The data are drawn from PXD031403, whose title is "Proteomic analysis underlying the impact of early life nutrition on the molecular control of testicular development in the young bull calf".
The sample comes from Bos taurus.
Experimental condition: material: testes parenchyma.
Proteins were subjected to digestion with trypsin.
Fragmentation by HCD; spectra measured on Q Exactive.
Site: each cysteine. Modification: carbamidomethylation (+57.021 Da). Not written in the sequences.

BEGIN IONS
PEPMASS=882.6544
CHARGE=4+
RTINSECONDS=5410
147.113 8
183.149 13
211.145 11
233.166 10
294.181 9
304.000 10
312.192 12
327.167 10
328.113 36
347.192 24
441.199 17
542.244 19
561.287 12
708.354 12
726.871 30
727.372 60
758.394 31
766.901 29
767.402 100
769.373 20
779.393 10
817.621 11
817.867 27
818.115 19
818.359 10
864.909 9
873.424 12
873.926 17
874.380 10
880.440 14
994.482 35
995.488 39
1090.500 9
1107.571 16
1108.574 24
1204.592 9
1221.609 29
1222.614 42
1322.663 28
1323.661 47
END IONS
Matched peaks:
mz,ion
147.113,y1
294.181,y6^2
233.166,a2
Putative peptide: LFPAGLDQTDMHGDSEYNIM[Oxidation]FGPDICGPGTKK
Chance of being right: 0.45
Close rivals: LFPAGLDQTDM[Oxidation]HGDSEYNIMFGPDICGPGTKK (0.15); another sequence or form (0.40)
Precursor neutral mass: 3526.588 Da
Probably mixed in: DDPLTNLNTAFDVAEK (2+), giving b3 328.113, y3 347.192, b4 441.199, b5 542.244, y5 561.287, y6 708.354, b7 769.373, y7 779.393, y8 880.440, y9 994.482, y10 1107.571, y11 1221.609, y12 1322.663